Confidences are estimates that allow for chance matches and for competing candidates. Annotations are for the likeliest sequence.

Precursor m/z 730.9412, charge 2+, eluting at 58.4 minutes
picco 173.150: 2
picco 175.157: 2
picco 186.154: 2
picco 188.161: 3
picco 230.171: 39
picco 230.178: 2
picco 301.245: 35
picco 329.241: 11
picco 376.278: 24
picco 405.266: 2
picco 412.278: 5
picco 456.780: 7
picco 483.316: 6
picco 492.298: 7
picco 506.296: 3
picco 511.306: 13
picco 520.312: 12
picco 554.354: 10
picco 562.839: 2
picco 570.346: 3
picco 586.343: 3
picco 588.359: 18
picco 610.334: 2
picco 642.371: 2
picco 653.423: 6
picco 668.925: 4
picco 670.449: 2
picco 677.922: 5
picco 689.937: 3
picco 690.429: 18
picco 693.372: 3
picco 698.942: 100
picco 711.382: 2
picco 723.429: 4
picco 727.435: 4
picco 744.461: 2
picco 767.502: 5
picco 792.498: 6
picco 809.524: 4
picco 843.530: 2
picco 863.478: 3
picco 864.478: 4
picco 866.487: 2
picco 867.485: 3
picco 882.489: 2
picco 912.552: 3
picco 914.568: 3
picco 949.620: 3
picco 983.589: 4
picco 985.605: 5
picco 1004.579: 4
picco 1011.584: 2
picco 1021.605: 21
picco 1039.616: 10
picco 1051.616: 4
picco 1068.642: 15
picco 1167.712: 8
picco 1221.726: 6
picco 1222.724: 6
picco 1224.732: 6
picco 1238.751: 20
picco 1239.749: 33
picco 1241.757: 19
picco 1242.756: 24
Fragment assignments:
230.17  cleaved tag
301.25  a1
329.24  b1
376.28  y1
412.28  b2-CH4SO
483.32  b3-CH4SO
554.35  b4-CH4SO
570.35  y3-H2O
588.36  y3
653.42  b5-CH4SO
698.94  precursor-CH4SO^2
727.44  y4-NH3
744.46  y4
809.52  b6-CH4SO
843.53  y5
914.57  y6
985.61  y7
1021.61  b8-CH4SO
1068.64  y8-CH4SO
What it could be:
* [+229.1629]-VM[+15.9949]AAVRPDK[+229.1629] - 0.99
PTMs: a TMT 6/10/11-plex tag on the N-terminus, oxidation on M2 and a TMT 6/10/11-plex tag on K9 | Elemental formula: C58[13C]8H115N15[15N]2O17S | Intensity explained: 53% | Bonds covered: 7 of 8 | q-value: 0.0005 | Organism: Desulfitobacterium hafniense | Neutral mass: 1459.868 Da | Order not fixed by the main ion series: P7-D8

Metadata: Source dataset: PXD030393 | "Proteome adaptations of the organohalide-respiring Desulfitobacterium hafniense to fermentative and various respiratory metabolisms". Sample origin: Desulfitobacterium hafniense DCB-2. Experimental condition: strain: DCB-2; material: cells; extract: OFF-Gel peptide fraction; fraction: 12. For digestion, trypsin was used. Instrument: Orbitrap Fusion Lumos (fragmentation by HCD).